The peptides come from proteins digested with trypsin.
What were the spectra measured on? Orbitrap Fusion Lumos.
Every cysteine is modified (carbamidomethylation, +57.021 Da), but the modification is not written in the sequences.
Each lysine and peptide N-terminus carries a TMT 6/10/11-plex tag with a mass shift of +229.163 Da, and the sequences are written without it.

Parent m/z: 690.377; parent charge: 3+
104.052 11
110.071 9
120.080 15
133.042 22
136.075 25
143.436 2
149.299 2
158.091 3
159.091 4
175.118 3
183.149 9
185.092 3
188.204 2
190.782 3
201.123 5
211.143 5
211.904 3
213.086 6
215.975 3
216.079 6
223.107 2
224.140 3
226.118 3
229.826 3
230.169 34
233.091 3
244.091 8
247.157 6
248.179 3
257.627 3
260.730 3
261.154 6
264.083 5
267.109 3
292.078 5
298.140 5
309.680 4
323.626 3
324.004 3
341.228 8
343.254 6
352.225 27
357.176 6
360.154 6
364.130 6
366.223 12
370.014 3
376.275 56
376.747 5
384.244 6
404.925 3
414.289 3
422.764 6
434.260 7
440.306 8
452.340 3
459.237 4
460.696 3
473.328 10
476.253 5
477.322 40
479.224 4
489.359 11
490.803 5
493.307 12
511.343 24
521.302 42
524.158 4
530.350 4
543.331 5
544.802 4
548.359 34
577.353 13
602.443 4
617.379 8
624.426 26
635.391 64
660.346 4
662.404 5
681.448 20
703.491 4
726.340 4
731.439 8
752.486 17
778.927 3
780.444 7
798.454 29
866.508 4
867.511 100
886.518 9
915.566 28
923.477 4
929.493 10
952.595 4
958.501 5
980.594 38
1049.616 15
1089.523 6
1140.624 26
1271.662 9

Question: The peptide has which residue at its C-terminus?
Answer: That is lysine (K).

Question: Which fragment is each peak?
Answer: 376.275 = y(1) +K; 477.322 = y(2) +T; 548.359 = y(3) +A; 635.391 = y(4) +S; 798.454 = y(5) +Y; 929.493 = y(6) +M; 1089.523 = y(7) +C; 440.306 = b(2) +PL; 511.343 = b(3) +A; 624.426 = b(4) +L; 681.448 = b(5) +G; 752.486 = b(6) +A; 867.511 = b(7) +D; 980.594 = b(8) +I; 1140.624 = b(9) +C; 1271.662 = b(10) +M; 530.350 = y(3)-18; 617.379 = y(4)-18; 780.444 = y(5)-18; 952.595 = a(8); 244.091 = internal-GAD; 264.083 = internal-CM-28; 292.078 = internal-CM; 357.176 = internal-LGAD; 104.052 = Imm-M; 133.042 = Imm-C(cam); 136.075 = Imm-Y; 230.169 = tag ion

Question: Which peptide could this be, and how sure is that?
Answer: PLALGADICMYSATK
Est. probability: 99%

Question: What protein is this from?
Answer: Cystathionine gamma-lyase (CTH, A0ABI7Y2U1), residues 198 to 212.

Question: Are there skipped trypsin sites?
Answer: None.